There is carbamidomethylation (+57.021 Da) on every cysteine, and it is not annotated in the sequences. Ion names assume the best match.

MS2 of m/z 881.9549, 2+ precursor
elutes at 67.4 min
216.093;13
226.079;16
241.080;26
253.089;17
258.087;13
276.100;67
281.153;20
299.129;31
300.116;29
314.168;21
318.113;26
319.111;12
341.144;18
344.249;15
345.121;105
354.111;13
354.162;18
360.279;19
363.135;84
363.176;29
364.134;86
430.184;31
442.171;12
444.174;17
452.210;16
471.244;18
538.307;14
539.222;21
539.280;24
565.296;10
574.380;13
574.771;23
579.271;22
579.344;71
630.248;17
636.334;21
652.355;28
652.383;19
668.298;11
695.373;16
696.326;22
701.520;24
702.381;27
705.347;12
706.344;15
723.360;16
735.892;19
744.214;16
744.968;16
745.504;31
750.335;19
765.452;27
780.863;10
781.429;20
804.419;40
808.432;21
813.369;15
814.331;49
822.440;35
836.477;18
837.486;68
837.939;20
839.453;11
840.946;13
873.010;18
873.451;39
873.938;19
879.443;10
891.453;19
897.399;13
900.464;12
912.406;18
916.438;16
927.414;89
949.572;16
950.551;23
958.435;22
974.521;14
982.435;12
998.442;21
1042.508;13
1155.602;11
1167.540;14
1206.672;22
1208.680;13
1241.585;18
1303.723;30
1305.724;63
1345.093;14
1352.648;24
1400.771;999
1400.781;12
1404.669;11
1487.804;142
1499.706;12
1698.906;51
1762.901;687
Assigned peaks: b3-H2O (258.09); b3 (276.10); int ELA (314.17); b4-H2O (345.12); b4 (363.14); b5-H2O (442.17); int PPQE (452.21); b6-H2O (539.22); int PQELA (539.28); int PPQEL (565.30); y5 (579.34); int PPQELA (636.33); y12 2+ (652.36); y14-NH3 2+ (735.89); b8-CH4SO (750.34); y7 (765.45); y16 2+ (808.43); b8 (814.33); y8 (836.48); parent-NH3 2+ (873.45); b9 (927.41); y9 (949.57); b10 (998.44); b12-NH3 (1167.54); y11 (1206.67); b13 (1241.59); y12 (1303.72); y13 (1400.78); b14 (1404.67); y14 (1487.80); b15-H2O (1499.71); parent (1762.90)
Likeliest peptide: M[Oxidation]GASPPQELASVGYIVK 0.99
Molecular formula: C78H127N19O25S
Explained intensity: 42%
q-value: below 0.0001
Precursor neutral mass: 1761.895 Da

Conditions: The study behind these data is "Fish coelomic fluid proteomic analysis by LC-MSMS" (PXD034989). Protein digestion was performed with trypsin. These spectra were measured on timsTOF Pro.